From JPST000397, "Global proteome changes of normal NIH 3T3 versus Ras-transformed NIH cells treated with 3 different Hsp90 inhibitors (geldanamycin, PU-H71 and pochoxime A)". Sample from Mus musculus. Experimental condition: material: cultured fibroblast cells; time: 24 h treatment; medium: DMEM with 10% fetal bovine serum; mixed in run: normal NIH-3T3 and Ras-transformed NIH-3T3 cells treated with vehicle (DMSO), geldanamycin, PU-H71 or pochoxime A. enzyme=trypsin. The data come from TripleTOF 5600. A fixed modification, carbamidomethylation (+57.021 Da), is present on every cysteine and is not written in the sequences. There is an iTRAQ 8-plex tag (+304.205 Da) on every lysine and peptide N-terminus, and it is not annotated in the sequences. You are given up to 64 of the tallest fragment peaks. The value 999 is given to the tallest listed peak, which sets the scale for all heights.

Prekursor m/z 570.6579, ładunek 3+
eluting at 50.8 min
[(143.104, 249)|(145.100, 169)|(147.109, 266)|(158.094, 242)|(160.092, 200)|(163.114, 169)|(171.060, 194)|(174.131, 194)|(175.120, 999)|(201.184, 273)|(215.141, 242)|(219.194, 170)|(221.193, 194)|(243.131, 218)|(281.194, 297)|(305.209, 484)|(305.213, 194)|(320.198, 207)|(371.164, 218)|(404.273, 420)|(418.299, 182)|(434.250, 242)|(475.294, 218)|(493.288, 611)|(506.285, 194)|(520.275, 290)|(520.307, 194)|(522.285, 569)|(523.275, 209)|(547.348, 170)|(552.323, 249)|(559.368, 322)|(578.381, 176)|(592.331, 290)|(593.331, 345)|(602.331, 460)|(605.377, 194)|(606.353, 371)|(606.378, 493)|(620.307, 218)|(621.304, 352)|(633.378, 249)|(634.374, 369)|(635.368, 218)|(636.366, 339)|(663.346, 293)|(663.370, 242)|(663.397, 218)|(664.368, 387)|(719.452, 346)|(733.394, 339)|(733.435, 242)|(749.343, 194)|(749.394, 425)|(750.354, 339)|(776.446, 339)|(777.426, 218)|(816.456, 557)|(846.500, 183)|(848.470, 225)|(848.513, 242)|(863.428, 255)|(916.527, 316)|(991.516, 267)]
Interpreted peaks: {"y1-NH3": 158.09, "y1": 175.12, "cleaved tag": 305.21, "b2": 493.29, "a3": 578.38, "y5": 602.33, "b3": 606.38, "b4": 719.45, "y6": 749.39, "b5": 848.51, "y8": 991.52}
Hits:
1. STLLELFGQIER | confident, 99%
Formula: C70[13C]7H128N19[15N]O23; Precursor mass error: -8.6 ppm; Share of listed intensity explained: 24%; Backbone bonds with an ion: 7 of 11; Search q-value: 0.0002; Measured neutral mass: 1708.952 Da; Order not fixed by the main ion series: S1-T2, G8-E11